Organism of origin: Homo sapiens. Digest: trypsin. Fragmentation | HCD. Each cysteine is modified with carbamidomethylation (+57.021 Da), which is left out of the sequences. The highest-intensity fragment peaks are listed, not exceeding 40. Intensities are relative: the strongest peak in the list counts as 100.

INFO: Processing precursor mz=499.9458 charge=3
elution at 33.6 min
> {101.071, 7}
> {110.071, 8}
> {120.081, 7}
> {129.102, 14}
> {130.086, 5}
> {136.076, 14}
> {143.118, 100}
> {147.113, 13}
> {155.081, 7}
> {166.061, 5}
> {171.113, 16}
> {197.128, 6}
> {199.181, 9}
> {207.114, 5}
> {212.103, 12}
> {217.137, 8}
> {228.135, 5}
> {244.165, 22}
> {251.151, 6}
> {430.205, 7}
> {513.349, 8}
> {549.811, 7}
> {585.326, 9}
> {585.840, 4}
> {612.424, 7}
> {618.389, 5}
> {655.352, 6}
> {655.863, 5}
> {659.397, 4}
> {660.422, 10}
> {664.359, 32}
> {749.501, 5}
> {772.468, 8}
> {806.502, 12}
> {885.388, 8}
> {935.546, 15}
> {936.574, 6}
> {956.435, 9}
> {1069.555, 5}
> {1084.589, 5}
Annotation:
147.11 → y1 +K
244.17 → y2 +P
513.35 → y4 +RI
612.42 → y5 +V
806.50 → y7 +GH
935.55 → y8 +E
549.81 → y9++ +Y
585.33 → y10++ +A
664.36 → y12++ +GT
171.11 → b2 +GI
228.14 → b3 +G
129.10 → y1-H2O
130.09 → y1-NH3
655.35 → y12-H2O++
143.12 → a2
110.07 → Imm-H
136.08 → Imm-Y
Putative peptide: GIGTAYEGHVRIPK [very high]
Chemical formula: C67H108N20O19
Calculated mass: 1496.8100 Da
Precursor error: +3.7 ppm
From protein: Serine/threonine-protein kinase MRCK alpha (CDC42BPA, Q5VT25)
Organism: Homo sapiens
Observed mass: 1496.816 Da